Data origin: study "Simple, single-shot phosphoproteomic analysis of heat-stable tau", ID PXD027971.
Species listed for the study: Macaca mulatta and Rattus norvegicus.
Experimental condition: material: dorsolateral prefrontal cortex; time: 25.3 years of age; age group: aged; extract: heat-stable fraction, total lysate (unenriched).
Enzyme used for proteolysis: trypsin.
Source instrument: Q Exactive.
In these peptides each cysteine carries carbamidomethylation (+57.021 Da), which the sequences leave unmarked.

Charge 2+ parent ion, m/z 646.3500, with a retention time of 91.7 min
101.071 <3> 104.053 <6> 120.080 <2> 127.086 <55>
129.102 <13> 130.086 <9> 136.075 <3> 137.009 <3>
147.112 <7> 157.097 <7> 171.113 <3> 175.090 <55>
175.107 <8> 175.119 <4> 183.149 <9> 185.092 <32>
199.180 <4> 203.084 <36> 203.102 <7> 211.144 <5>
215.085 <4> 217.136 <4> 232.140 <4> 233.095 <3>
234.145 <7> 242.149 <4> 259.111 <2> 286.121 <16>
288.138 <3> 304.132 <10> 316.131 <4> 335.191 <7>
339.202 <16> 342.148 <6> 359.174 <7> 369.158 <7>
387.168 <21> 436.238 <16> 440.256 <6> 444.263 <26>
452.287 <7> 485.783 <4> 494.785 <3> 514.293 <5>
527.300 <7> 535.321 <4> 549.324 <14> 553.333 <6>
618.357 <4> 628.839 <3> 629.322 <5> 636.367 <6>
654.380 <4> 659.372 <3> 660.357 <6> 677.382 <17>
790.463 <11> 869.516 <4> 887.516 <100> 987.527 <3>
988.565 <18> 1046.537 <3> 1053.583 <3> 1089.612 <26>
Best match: AMTTPLQLTTSK
Probability correct: 99%
Molecular formula: C55H98N14O19S; Error: +0.1 ppm; Share of listed intensity explained: 76%; Neutral mass: 1290.685 Da; Order not fixed by the main ion series: A1-M2
Peak labels: 101.071 is imm Q, 104.053 is imm M, 129.102 is y(1)-H2O, 130.086 is y(1)-NH3, 147.112 is y(1), 175.090 is a(2), 175.107 is internal-TT-CO, 183.149 is internal-PL-CO, 185.092 is internal-TT-H2O, 203.084 is b(2), 203.102 is internal-TT, 211.144 is internal-PL, 215.085 is internal-MT-H2O, 233.095 is internal-MT, 234.145 is y(2), 242.149 is internal-LQ, 286.121 is b(3)-H2O, 304.132 is b(3), 335.191 is y(3), 339.202 is internal-PLQ, 387.168 is b(4)-H2O, 436.238 is y(4), 444.263 is y(8)²⁺, 452.287 is internal-PLQL, 485.783 is y(9)-H2O²⁺, 494.785 is y(9)²⁺, 549.324 is y(5), 553.333 is internal-PLQLT, 654.380 is internal-PLQLTT, 659.372 is y(6)-H2O, 660.357 is y(6)-NH3, 677.382 is y(6), 790.463 is y(7), 887.516 is y(8), 988.565 is y(9), 1089.612 is y(10)